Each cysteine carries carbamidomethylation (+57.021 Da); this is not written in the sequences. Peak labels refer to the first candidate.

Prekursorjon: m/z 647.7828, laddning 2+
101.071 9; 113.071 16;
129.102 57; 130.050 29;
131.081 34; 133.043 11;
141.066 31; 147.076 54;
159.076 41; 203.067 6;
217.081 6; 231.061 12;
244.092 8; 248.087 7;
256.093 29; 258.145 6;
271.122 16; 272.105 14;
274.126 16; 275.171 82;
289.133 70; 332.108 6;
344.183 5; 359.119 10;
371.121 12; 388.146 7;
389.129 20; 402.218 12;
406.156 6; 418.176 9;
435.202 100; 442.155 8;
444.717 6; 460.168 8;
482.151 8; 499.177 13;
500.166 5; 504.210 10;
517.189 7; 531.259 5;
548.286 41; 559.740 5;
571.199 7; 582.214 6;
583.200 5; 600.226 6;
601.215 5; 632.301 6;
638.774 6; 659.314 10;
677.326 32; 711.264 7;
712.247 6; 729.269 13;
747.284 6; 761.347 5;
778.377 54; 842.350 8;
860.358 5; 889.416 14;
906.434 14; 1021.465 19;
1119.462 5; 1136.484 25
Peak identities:
147.076 → y1 +Q
275.171 → y2 +K
435.202 → y3 +C
548.286 → y4 +I
677.326 → y5 +E
778.377 → y6 +T
906.434 → y7 +Q
1021.465 → y8 +D
1136.484 → y9 +D
159.076 → b2 +GT
389.129 → b4 +DD
517.189 → b5 +Q
747.284 → b7 +TE
860.358 → b8 +I
130.050 → y1-NH3
258.145 → y2-NH3
418.176 → y3-NH3
531.259 → y4-NH3
659.314 → y5-H2O
761.347 → y6-NH3
889.416 → y7-NH3
444.717 → y7-H2O 2+
1119.462 → y9-NH3
559.740 → y9-H2O 2+
141.066 → b2-H2O
256.093 → b3-H2O
371.121 → b4-H2O
499.177 → b5-H2O
500.166 → b5-NH3
600.226 → b6-H2O
601.215 → b6-NH3
729.269 → b7-H2O
842.350 → b8-H2O
131.081 → a2
638.774 → prec-H2O 2+
203.067 → int. DD-CO
217.081 → int. TD
231.061 → int. DD
244.092 → int. DQ
289.133 → int. CK
332.108 → int. TDD
344.183 → int. TEI
359.119 → int. DDQ
402.218 → int. ICK
460.168 → int. TDDQ
504.210 → int. TEIC
101.071 → Q immonium
133.043 → C(cam) immonium
Proposed peptides:
1. GTDDQTEICKQ - very high, 99%
Formula: C50H83N15O23S
Calculated monoisotopic mass: 1293.5507 Da
Share of listed intensity explained: 83%
Bond coverage: 9 of 10
Species: Homo sapiens
Measured neutral mass: 1293.551 Da
Cleavage: one end was not made by the enzyme
Residues the ladder does not order: G1-T2

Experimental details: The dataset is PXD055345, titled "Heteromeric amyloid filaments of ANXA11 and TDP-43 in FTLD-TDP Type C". The sample under study is from Homo sapiens. Recorded for this sample: material: prefrontal cortex, sarkosyl-insoluble filament extract; clinical group: FTLD-TDP type C; extract: sarkosyl-insoluble, chymotrypsin digest; fraction: 5. For digestion, chymotrypsin was used. Spectra were acquired by HCD fragmentation; the instrument was Q Exactive Plus.